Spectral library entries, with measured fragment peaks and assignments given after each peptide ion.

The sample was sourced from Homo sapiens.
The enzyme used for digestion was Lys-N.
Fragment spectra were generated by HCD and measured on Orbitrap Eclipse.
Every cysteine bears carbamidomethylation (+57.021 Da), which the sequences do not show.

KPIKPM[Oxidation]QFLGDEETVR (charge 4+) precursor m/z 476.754
120.081 Th / 357 [imm. F];
129.102 Th / 1000;
130.049 Th / 87;
173.055 Th / 82 [internal GD];
175.118 Th / 547 [y1];
183.149 Th / 91;
229.035 Th / 106;
240.133 Th / 111;
241.081 Th / 83;
257.161 Th / 81 [y2-NH3];
274.186 Th / 271 [y2];
321.229 Th / 108 [b3-H2O];
339.239 Th / 165 [b3];
375.234 Th / 948 [y3];
420.244 Th / 89 [b7²⁺];
461.778 Th / 126;
470.904 Th / 224;
471.251 Th / 152;
471.575 Th / 79;
479.779 Th / 284;
485.267 Th / 141 [b8-NH3²⁺];
486.267 Th / 268 [y4-H2O];
493.777 Th / 492 [b8²⁺];
504.276 Th / 636 [y4];
550.318 Th / 156 [b9²⁺];
562.223 Th / 227;
578.829 Th / 113 [b10²⁺];
585.797 Th / 525;
597.298 Th / 130 [y10²⁺];
605.333 Th / 117;
615.312 Th / 172 [y5-H2O];
616.305 Th / 91;
633.317 Th / 237 [y5];
636.344 Th / 326 [b11²⁺];
641.311 Th / 92;
650.318 Th / 642;
669.431 Th / 207;
733.410 Th / 83;
787.358 Th / 86 [y7-H2O];
805.363 Th / 142 [y7]
Reliability: 0.99